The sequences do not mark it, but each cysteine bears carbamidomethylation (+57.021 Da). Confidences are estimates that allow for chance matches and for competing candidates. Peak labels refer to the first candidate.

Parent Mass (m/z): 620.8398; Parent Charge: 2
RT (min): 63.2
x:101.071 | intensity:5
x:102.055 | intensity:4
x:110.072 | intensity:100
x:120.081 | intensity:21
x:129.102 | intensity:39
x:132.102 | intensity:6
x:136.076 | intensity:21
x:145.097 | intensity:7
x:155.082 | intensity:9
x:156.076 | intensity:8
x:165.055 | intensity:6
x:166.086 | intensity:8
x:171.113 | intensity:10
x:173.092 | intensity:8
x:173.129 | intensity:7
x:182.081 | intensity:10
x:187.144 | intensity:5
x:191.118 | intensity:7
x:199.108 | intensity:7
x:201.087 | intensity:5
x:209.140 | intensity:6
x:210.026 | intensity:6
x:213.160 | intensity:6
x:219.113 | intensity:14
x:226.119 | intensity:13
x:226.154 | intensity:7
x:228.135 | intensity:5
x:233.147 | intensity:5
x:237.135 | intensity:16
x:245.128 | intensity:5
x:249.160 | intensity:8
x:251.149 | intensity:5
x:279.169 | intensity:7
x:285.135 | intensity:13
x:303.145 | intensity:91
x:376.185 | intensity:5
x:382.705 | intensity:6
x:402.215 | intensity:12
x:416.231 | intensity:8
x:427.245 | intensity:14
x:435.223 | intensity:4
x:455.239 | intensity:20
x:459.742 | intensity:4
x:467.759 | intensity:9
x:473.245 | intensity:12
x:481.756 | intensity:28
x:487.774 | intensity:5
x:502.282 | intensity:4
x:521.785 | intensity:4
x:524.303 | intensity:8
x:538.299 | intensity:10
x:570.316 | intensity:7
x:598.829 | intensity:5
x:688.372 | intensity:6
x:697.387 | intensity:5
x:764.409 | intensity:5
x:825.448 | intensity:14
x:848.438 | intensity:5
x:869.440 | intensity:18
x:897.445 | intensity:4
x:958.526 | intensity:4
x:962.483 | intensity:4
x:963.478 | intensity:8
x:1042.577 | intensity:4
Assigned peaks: 166.086 (y1 +F), 279.169 (y2 +L), 416.231 (y3 +H), 1042.577 (y8), 521.785 (y8^2), 570.316 (y9^2 +P), 199.108 (b2 +TP), 697.387 (b6), 825.448 (b7 +Q), 481.756 (b8^2 +H), 538.299 (b9^2 +L), 897.445 (y7-17), 473.245 (b8-17^2), 171.113 (a2), 101.071 (imm(Q)), 102.055 (imm(E)), 110.072 (imm(H)), 120.081 (imm(F))
Top hit: TPKQEIQHLF 0.99
Mods: none | Elemental formula: C57H89N15O16 | Share of listed intensity explained: 35% | Backbone bonds with an ion: 6 of 9 | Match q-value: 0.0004 | Protein: Dolichyl-diphosphooligosaccharide--protein glycosyltransferase subunit 2 (RPN2, P04844) | Location: 521-530 | Protein's organism: Homo sapiens | Residues the ladder does not order: K3-I6

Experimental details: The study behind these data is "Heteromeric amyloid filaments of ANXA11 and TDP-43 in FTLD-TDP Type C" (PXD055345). The sample originates from Homo sapiens. Sample details: material: prefrontal cortex, sarkosyl-insoluble filament extract; clinical group: FTLD-TDP type C; extract: sarkosyl-insoluble, chymotrypsin digest; fraction: 3. Enzyme used for proteolysis: chymotrypsin. The measurements used Q Exactive Plus as the mass spectrometer and HCD for fragmentation.